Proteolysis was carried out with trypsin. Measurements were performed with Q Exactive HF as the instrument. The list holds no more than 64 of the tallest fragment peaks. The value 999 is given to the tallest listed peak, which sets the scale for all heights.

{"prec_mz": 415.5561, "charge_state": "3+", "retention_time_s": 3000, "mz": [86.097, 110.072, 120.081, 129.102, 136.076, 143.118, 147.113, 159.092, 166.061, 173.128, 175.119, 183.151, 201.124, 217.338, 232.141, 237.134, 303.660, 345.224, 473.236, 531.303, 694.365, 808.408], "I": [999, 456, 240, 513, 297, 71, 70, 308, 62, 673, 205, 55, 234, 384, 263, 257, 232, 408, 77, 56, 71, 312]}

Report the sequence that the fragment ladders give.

The precursor ion at m/z 415.5561 carries charge 3+, so its neutral mass is 1243.646 Da.

y series, reading in from the C-terminus, initial value water plus a proton (19.018):
y1 175.119: +156.101 = R
y2 232.141: +57.022 = G
y3 345.224: +113.083 = L/I
y4 531.303: +186.079 = W
y5 694.365: +163.062 = Y
y6 808.408: +114.043 = N
From the last y ion to the intact peptide (MH+): 436.25 = an open gap

What the steps support is <436.25>NYWLGR; they leave the rest open. Leu and Ile weigh the same, so both are written L.

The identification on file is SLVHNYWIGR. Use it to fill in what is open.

436.25 Da is SLVH, whose residues add up to 436.243.
The peptide's calculated mass is 1243.646 Da.

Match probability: 0.99
What each peak is: 175.119 [y1], 232.141 [y2], 345.224 [y3], 531.303 [y4], 694.365 [y5], 808.408 [y6], 473.236 [y7++], 201.124 [b2], 173.128 [a2], 237.134 [internal VH], 86.097 [L/I immonium], 110.072 [H immonium], 136.076 [Y immonium], 159.092 [W immonium]